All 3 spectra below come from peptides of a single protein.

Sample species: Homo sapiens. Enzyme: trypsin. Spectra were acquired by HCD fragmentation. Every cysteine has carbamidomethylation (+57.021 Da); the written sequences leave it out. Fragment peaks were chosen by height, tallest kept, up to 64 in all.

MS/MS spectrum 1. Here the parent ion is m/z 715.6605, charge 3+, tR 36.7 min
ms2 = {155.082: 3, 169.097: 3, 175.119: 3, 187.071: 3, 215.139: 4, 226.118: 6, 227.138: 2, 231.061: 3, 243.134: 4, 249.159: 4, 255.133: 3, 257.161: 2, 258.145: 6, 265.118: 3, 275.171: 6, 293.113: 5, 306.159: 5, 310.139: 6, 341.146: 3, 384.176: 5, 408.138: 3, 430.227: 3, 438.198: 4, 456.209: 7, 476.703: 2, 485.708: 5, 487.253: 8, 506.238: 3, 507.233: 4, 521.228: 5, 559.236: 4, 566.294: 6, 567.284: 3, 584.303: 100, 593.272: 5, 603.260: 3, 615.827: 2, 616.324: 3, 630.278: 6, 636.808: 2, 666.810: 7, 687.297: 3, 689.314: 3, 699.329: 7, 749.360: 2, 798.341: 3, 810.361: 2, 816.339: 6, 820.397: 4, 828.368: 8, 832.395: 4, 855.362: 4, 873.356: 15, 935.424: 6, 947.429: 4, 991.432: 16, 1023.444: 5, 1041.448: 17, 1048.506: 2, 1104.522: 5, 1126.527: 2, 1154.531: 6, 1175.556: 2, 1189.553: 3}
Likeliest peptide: N(deam)DKEAAGEGPALYEDPPDQK
Match confidence: 0.99
Also possible: none found
Ion assignments:
584.303,y5
1041.448,b11
991.432,y8
873.356,b9
487.253,y4
828.368,y7
699.329,y6
1154.531,b12
275.171,y2
258.145,y2-NH3
566.294,y5-H2O
310.139,internal DPP
630.278,b6
816.339,b8
226.118,internal GPA
1104.522,y9
521.228,b11++
1023.444,b11-H2O
485.708,b10++
293.113,internal YE
438.198,internal PPDQ
559.236,b5
169.097,internal PA
687.297,b7
408.138,internal YED
265.118,internal YE-CO
155.082,internal GP
341.146,b3-H2O
689.314,internal PALYED
187.071,internal GE
231.061,b2
1175.556,y10
810.361,y7-H2O
636.808,y11++
257.161,y2-H2O
476.703,b10-H2O++

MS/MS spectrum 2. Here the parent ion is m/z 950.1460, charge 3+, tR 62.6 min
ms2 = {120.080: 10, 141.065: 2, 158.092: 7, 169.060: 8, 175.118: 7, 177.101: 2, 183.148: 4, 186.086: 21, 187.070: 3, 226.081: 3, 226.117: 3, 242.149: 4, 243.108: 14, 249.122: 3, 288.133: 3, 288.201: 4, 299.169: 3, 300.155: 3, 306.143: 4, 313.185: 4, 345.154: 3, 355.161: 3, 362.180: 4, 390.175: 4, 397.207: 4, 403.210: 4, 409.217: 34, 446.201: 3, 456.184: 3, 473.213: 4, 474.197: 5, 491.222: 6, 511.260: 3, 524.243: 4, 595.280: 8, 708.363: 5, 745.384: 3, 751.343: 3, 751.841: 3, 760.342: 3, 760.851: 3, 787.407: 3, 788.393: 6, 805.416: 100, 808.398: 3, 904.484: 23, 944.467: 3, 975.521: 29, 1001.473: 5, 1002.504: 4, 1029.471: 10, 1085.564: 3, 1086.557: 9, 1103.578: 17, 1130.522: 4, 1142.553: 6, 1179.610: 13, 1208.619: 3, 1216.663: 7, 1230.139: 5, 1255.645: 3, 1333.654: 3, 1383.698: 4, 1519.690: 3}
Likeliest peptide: NAGFTPQERQGFGELLQAVPLADSFR
Match confidence: 0.99
Also possible: none found
Ion assignments:
805.416,y7
409.217,y3
975.521,y9
904.484,y8
186.086,b2
1103.578,y10
243.108,b3
1179.610,y21++
120.080,imm F
1086.557,y10-NH3
169.060,b2-NH3
595.280,y5
175.118,y1
1216.663,y11
158.092,a2
788.393,y7-NH3
491.222,b5
474.197,b5-NH3
1001.473,b9
708.363,y6
1230.139,y22++
397.207,internal PLAD
242.149,internal LQ
362.180,a4
524.243,y4
306.143,internal GFT
313.185,internal LQA
473.213,b5-H2O
390.175,b4
403.210,y7++
751.841,b14-H2O++ iso1
760.851,b14++ iso1
300.155,internal GEL
226.117,internal PQ
944.467,parent-NH3+++
299.169,internal QAV
511.260,internal PQER
355.161,internal PQE
288.133,internal GFT-H2O
787.407,y7-H2O
249.122,internal FT
1519.690,b14
760.342,b14++
1085.564,y10-H2O
187.070,internal GE
226.081,b3-NH3
751.343,b14-H2O++

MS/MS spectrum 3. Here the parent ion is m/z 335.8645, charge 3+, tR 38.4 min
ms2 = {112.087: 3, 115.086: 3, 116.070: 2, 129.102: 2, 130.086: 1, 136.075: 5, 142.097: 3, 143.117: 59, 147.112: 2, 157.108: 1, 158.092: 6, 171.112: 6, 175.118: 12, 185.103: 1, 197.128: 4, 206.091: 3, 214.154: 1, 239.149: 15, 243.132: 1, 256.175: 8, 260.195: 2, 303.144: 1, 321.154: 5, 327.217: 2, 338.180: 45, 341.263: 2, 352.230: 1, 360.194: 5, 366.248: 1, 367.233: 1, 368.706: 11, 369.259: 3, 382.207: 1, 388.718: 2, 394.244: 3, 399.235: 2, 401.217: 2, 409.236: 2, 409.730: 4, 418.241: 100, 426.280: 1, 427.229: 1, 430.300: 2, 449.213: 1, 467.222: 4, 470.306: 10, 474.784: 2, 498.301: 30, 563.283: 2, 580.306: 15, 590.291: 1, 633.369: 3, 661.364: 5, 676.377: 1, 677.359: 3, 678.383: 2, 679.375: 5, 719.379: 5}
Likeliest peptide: GLVRLEYR
Match confidence: 0.99
Also possible: none found
Ion assignments:
418.241,y6++
143.117,a2
338.180,y2
498.301,internal VRLE
580.306,y4
175.118,y1
368.706,y5++
256.175,internal VR
171.112,b2
158.092,y1-NH3
360.194,y5-NH3++
719.379,y5-NH3
136.075,imm Y
321.154,y2-NH3
467.222,y3
409.730,y6-NH3++
112.087,imm R-NH3
369.259,internal LVR
474.784,y7++
399.235,internal RLE
409.236,y6-H2O++
563.283,y4-NH3
243.132,internal LE
449.213,y3-H2O
426.280,b4
157.108,y1-H2O

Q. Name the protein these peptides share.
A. DNA repair nuclease/redox regulator APEX1 (APEX1, P27695).

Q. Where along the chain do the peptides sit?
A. NDKEAAGEGPALYEDPPDQK (33-52), GLVRLEYR (178-185), NAGFTPQERQGFGELLQAVPLADSFR (229-254).

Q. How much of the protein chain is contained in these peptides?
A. 54 of 318 residues, which is 17%.